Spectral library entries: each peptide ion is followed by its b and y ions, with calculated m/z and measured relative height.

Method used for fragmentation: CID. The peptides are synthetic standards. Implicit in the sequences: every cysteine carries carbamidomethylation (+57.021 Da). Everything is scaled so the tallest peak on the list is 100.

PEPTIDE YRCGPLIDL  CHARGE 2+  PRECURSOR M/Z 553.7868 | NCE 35
247.1288, 33 "y2"
269.1155, 1 "b4 2+"
317.6419, 1 "b5 2+"
320.1717, 7 "b2"
360.2129, 8 "y3"
374.1840, 4 "b6 2+"
430.7260, 26 "b7 2+"
472.2551, 1 "y8 2+"
473.2970, 1 "y4"
480.2024, 2 "b3"
488.2395, 100 "b8 2+"
537.2238, 5 "b4"
570.3497, 3 "y5"
627.3712, 1 "y6"
634.2766, 1 "b5"
747.3607, 25 "b6"
787.4019, 6 "y7"
860.4447, 75 "b7"
943.5030, 1 "y8"
975.4717, 7 "b8"

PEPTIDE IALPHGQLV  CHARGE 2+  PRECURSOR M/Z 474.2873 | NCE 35
185.1284, 53 "b2"
231.1703, 14 "y2"
277.1583, 1 "y5 2+"
295.1765, 1 "b6 2+"
298.2125, 23 "b3"
325.6847, 1 "y6 2+"
359.2057, 13 "b7 2+"
359.2289, 13 "y3"
382.2267, 53 "y7 2+"
395.2653, 3 "b4"
415.7478, 80 "b8 2+"
416.2504, 80 "y4"
417.7452, 6 "y8 2+"
532.3242, 10 "b5"
553.3093, 5 "y5"
589.3456, 1 "b6"
650.3621, 100 "y6"
717.4042, 44 "b7"
763.4461, 100 "y7"
830.4883, 32 "b8"
834.4832, 22 "y8"

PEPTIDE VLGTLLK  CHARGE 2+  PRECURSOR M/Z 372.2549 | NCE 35
147.1128, 1 "y1"
213.1598, 34 "b2"
260.1969, 1 "y2"
270.1812, 1 "b3"
322.7207, 1 "y6 2+"
474.3286, 1 "y4"
484.3130, 1 "b5"
531.3501, 100 "y5"
597.3970, 1 "b6"
644.4341, 10 "y6"

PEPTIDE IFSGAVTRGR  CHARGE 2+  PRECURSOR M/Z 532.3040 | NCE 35
175.1190, 16 "y1"
232.1404, 20 "y2"
261.1598, 40 "b2"
294.6824, 6 "y5 2+"
330.2010, 12 "y6 2+"
348.1918, 13 "b3"
358.7117, 32 "y7 2+"
388.2415, 14 "y3"
402.2278, 95 "y8 2+"
405.2133, 7 "b4"
445.2481, 20 "b9 2+"
475.7620, 100 "y9 2+"
476.2504, 65 "b5"
489.2892, 42 "y4"
575.3188, 10 "b6"
588.3576, 19 "y5"
659.3947, 14 "y6"
676.3665, 11 "b7"
716.4162, 22 "y7"
803.4482, 75 "y8"
832.4676, 20 "b8"
889.4890, 27 "b9"
950.5167, 6 "y9"

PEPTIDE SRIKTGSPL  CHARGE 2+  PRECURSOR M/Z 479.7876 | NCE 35
229.1547, 100 "y2"
243.1634, 2 "b4 2+"
244.1404, 8 "b2"
293.6872, 1 "b5 2+"
301.6790, 1 "y6 2+"
316.1867, 6 "y3"
322.1979, 1 "b6 2+"
357.2245, 7 "b3"
358.2211, 2 "y7 2+"
365.7140, 3 "b7 2+"
373.2082, 1 "y4"
414.2403, 57 "b8 2+"
436.2716, 4 "y8 2+"
485.3195, 11 "b4"
586.3671, 6 "b5"
602.3508, 9 "y6"
643.3886, 16 "b6"
715.4349, 8 "y7"
730.4206, 51 "b7"
827.4734, 12 "b8"
871.5359, 1 "y8"